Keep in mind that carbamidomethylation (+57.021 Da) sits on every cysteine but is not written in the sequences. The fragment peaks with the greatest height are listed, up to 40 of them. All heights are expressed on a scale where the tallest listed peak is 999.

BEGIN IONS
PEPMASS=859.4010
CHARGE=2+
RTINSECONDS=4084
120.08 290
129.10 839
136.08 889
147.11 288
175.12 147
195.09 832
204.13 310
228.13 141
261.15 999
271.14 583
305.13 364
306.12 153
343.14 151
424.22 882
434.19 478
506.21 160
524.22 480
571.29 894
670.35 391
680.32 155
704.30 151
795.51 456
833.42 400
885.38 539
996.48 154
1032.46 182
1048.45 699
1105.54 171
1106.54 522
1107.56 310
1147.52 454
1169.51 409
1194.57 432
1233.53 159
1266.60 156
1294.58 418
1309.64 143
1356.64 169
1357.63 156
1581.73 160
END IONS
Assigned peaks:
120.08	imm(F)
129.10	y1-H2O
136.08	imm(Y)
147.11	y1
195.09	b2
204.13	y2
261.15	y3
305.13	b3-H2O
306.12	b3-NH3
424.22	y4
434.19	b8-H2O 2+
506.21	b5-H2O
524.22	b5
571.29	y5
670.35	y6
704.30	b7-H2O
833.42	y7
885.38	b8
996.48	y8
1048.45	b9
1147.52	b10
1194.57	y10
1294.58	b11
Suggested sequence: HGQSNPTYYVFYGGK (99%)
Modifications: none
Elemental formula: C80H108N20O23
Error: -1.3 ppm
Bonds covered: 10 of 14
Observed mass: 1716.787 Da

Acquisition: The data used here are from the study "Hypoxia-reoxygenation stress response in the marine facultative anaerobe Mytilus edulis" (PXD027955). The specimen is from Mytilus edulis. Conditions of this sample: material: digestive gland mitochondria; extract: phosphoprotein enrichment; treatment: hypoxia-reoxygenation (10 min anoxia, 15 min reoxygenation). The peptides come from proteins digested with trypsin. Measurements were performed with Q Exactive as the instrument.